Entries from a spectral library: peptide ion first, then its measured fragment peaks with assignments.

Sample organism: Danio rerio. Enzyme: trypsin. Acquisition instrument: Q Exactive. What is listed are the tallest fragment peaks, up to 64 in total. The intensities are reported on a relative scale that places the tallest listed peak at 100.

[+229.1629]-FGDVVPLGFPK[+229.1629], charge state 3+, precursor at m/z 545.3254
120.081 28 imm(F)
125.384 3
147.713 3
160.540 3
183.149 23 internal-PL-CO
211.145 6 internal-PL
230.171 24 tag ion
237.168 6 y2++
268.166 16 internal-PLG
376.276 20 y1
402.852 3
463.308 16
473.328 57 y2
543.368 3
549.287 100 b3
576.393 4
620.363 5 y10-H2O++
632.367 14
648.357 39 b4
677.418 12 y4
703.402 15
719.430 12 a5
747.423 21 b5
938.758 3
How sure: very strong

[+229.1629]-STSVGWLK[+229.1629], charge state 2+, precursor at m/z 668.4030
100.097 2
101.072 1
102.056 2
110.072 18
115.087 1
120.081 6
136.076 6
159.092 2 imm(W)
173.150 7
175.119 8
175.156 5
186.153 6
188.160 7
229.186 2
230.170 100 tag ion
248.181 6
266.471 2
273.213 2
301.207 8
301.243 11
315.259 2
317.204 2 b1
329.239 11
343.254 2
345.197 2
359.029 2
376.276 32 y1
400.273 2
414.292 2
418.249 5 b2
458.281 9
487.272 2 b3-H2O
489.361 12 y2
505.282 11 b3
505.320 5
515.339 2
559.331 2
587.324 14
604.352 5 b4
636.358 6
661.370 11 b5
700.408 9
724.454 2
725.459 2
732.461 8 y4
743.467 5
749.443 5
819.459 7 a6
831.451 3
847.451 2 b6
921.527 3
960.513 2
1007.525 2
1019.607 2 y7
1178.665 7
1180.660 9
1181.689 11
1182.663 2
How sure: very strong

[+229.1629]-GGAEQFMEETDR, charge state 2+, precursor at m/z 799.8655
100.097 4
101.072 4 imm(Q)
102.056 4 imm(E)
104.053 5 imm(M)
108.064 3
110.072 4
112.088 4 imm(R-NH3)
116.071 11
120.081 24 imm(F)
158.093 15 y1-NH3
173.150 10
175.119 77 y1
175.157 12
186.153 5
188.160 14
217.082 3 internal-TD
229.167 4
230.030 3
230.170 100 tag ion
240.098 4 internal-EQ-H2O
248.182 5
258.108 4 internal-EQ
261.090 5 internal-ME
273.120 11 y2-NH3
287.192 14 b1
344.214 15 b2
359.213 4
374.167 4 y3-NH3
376.276 18
387.255 16 a3
391.194 12 y3
415.250 12 b3
515.302 32
520.237 14 y4
529.326 4
544.293 29 b4
576.394 4
644.358 4 a5
672.352 44 b5
791.428 11 a6
819.422 35 b6
922.461 5 a7
950.460 6 b7
1038.424 4 y8-NH3
1051.507 5 a8
1055.443 5 y8
1079.505 12 b8
1320.490 4
1417.587 4
1424.591 13
1426.591 5
1441.608 22
1442.601 26
1543.482 4
How sure: very strong

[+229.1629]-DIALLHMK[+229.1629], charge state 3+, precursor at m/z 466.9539
106.257 9
110.072 100 imm(H)
230.170 16 tag ion
287.828 10
345.197 16 b1
376.277 35 y1
458.282 51 b2
507.317 38 y2
529.319 68 b3
642.402 44 b4
796.154 11
818.368 11
How sure: very strong

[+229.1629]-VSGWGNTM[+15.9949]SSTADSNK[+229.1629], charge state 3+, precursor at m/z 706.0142
102.056 4
104.054 12 imm(M)
145.097 4
171.077 7
175.119 5
230.170 100 tag ion
301.244 5 a1
329.239 14 b1
376.276 29 y1
416.271 8 b2
457.241 4
473.293 19 b3
474.244 6
490.321 5 y2
506.317 5
577.351 20 y3
587.334 5
593.346 6
615.375 4
631.378 21 a4
659.370 26 b4
674.372 5 y4-H2O
692.379 5 y4
708.376 6
716.394 32 b5
732.385 4
763.414 5 y5
830.433 17 b6
846.431 13
903.488 8 a7
931.487 13 b7
1253.689 5
How sure: very strong